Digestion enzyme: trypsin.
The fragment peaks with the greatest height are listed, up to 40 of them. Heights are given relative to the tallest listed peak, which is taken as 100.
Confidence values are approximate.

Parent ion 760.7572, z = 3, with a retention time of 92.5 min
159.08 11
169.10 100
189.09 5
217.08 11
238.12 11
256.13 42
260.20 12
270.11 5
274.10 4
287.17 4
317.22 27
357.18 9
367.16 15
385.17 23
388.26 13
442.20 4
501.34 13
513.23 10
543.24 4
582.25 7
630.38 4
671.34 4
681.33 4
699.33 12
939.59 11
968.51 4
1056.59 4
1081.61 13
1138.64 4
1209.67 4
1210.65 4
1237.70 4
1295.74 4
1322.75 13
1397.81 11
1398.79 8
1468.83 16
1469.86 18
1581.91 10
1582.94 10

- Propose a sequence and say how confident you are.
  PASEGTGVIAGGSTRPIVELAGIK (99%)

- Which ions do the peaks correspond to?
  b2 = 169.10 | b3 = 256.13 | y3 = 317.22 | b4 = 385.17 | b4-18 = 367.16 | y4 = 388.26 | y5 = 501.34 | y2 = 260.20 | b8 = 699.33 | AS internal = 159.08 | y14 = 1397.81 | y9 = 939.59 | SE internal = 217.08 | b3-18 = 238.12 | a4 = 357.18 | b7-18 = 582.25 | ST internal = 189.09 | SEG internal = 274.10 | y22^2 = 1056.59 | b6 = 543.24 | b15^2 = 671.34 | b5 = 442.20 | y6 = 630.38

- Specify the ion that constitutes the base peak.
  The peak at m/z 169.10 is b2: the first 2 residues (PA), charge 1+.

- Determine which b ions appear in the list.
  b2, b3, b4, b5, b6, b8 and b15.

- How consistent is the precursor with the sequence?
  Taking 760.7568 as the calculated m/z, the error equals +0.6 ppm.